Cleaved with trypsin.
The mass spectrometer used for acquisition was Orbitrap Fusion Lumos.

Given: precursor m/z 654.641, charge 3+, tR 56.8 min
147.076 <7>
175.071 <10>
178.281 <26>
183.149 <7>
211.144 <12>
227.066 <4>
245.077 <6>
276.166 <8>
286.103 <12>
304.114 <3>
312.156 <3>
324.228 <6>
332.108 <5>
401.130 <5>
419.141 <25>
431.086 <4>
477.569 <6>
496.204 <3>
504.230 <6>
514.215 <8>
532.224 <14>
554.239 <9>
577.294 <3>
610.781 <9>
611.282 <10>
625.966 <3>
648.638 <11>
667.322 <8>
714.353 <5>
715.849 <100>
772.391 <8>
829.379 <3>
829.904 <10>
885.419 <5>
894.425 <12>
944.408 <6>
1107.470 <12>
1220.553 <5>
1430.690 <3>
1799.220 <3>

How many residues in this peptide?
Length: 17 residues.

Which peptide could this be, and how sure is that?
1. SSEDIPLIYDDHTAETR (0.99)

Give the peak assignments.
  147.076 a2
  175.071 b2
  183.149 int. IP-CO
  211.144 int. IP
  227.066 int. ED-H2O
  245.077 int. ED
  276.166 y2
  286.103 b3-H2O
  304.114 b3
  324.228 int. IPL
  332.108 int. SED
  401.130 b4-H2O
  419.141 b4
  504.230 a5
  514.215 b5-H2O
  532.224 b5
  554.239 y9²⁺
  577.294 y5
  610.781 y10²⁺
  611.282 y10²⁺ M+1
  648.638 parent-H2O³⁺
  667.322 y11²⁺
  714.353 y6
  715.849 y12²⁺
  772.391 y13²⁺
  829.379 y7
  829.904 y14²⁺
  885.419 y15-H2O²⁺
  894.425 y15²⁺
  944.408 y8
  1107.470 y9
  1220.553 y10
  1430.690 y12

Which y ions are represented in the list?
y2, y5, y6, y7, y8, y9, y10, y11, y12, y13, y14 and y15.

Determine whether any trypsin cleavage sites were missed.
None present.

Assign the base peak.
The ion y12²⁺ gives the peak at m/z 715.849; it corresponds to the last 12 residues (PLIYDDHTAETR), charge 2+.